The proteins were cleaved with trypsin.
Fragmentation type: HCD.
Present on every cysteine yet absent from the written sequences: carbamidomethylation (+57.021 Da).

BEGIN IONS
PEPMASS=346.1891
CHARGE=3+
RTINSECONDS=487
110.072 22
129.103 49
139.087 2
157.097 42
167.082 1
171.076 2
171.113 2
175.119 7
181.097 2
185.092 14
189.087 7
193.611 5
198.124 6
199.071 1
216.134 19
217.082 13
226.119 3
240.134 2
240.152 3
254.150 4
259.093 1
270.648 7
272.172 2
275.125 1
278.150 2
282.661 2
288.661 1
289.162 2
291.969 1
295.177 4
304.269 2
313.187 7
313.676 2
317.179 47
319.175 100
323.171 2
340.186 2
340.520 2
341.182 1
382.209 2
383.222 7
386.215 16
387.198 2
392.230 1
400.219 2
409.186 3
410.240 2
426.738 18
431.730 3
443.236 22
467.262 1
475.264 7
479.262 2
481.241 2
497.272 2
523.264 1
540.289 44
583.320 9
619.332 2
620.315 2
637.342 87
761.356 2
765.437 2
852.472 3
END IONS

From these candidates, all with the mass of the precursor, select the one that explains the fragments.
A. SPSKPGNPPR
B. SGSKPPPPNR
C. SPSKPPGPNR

Which one? C, SPSKPPGPNR.

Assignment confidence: 99%
Labelled peaks: a2+ = 157.097 | b2-H2O+ = 167.082 | y1+ = 175.119 | b2+ = 185.092 | y3++ = 193.611 | internal SK-H2O = 198.124 | internal SK = 216.134 | b5-H2O++ = 240.134 | y5++ = 270.648 | b6-H2O++ = 288.661 | y2+ = 289.162 | internal PSK-H2O = 295.177 | internal PSK = 313.187 | y9+++ = 317.179 | y6++ = 319.175 | precursor-H2O+++ = 340.186 | b4-H2O+ = 382.209 | y7++ = 383.222 | y3+ = 386.215 | b4+ = 400.219 | internal PSKP = 410.240 | y8++ = 426.738 | y4+ = 443.236 | y9++ = 475.264 | b5-H2O+ = 479.262 | b5+ = 497.272 | y5-NH3+ = 523.264 | y5+ = 540.289 | y6-NH3+ = 620.315 | y6+ = 637.342 | y7+ = 765.437 | y8+ = 852.472